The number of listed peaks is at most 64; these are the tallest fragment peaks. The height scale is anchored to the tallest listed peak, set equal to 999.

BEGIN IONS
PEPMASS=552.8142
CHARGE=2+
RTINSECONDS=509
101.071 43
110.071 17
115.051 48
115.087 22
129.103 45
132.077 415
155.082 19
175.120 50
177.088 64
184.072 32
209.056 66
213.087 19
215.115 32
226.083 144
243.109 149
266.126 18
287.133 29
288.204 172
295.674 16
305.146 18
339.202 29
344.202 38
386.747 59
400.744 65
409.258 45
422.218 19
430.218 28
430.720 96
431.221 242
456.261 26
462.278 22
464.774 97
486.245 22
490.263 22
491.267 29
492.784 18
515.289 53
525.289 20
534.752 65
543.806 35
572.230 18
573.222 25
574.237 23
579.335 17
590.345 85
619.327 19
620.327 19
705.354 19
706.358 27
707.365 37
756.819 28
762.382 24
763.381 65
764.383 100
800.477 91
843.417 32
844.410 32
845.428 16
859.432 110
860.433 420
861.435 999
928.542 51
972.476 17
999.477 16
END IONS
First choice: KPVHQPLQTG
Certainty: 95%
PTMs: none | Formula: C49H81N15O14 | Theoretical neutral mass: 1103.6087 Da | Precursor mass error: +4.6 ppm | Intensity explained: 18% | Specificity: one end was not made by the enzyme | Order not shown by the fragments: K1-H4, T9-G10
Assigned peaks: 464.774 b8 2+, 800.477 b7, 590.345 b5, 400.744 b7 2+, 763.381 y7-NH3, 177.088 y2, 515.289 y5, 928.542 b8, 101.071 imm Q, 344.202 b6 2+, 543.806 p-H2O 2+, 287.133 y3-H2O, 456.261 b8-NH3 2+, 762.382 y7-H2O, 462.278 b4, 305.146 y3, 110.071 imm H, 295.674 b5 2+

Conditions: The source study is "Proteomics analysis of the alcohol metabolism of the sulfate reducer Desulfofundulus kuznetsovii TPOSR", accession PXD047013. The sample material stems from Desulfofundulus sp. TPOSR. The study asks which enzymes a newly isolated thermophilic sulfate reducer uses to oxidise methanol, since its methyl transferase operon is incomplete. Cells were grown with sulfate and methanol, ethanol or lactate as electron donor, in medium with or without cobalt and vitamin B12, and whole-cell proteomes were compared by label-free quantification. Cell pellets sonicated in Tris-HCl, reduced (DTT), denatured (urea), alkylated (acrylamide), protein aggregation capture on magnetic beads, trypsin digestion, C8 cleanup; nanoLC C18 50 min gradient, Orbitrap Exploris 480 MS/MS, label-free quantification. Recorded for this sample: strain: TPOSR (DSM 110707); genome: GCF_011393055.1; material: cells; treatment: lactate (20 mM) as electron donor; time: mid-exponential phase. Digested with trypsin. Peptides were fragmented with HCD and the spectra were recorded on Orbitrap Exploris 480.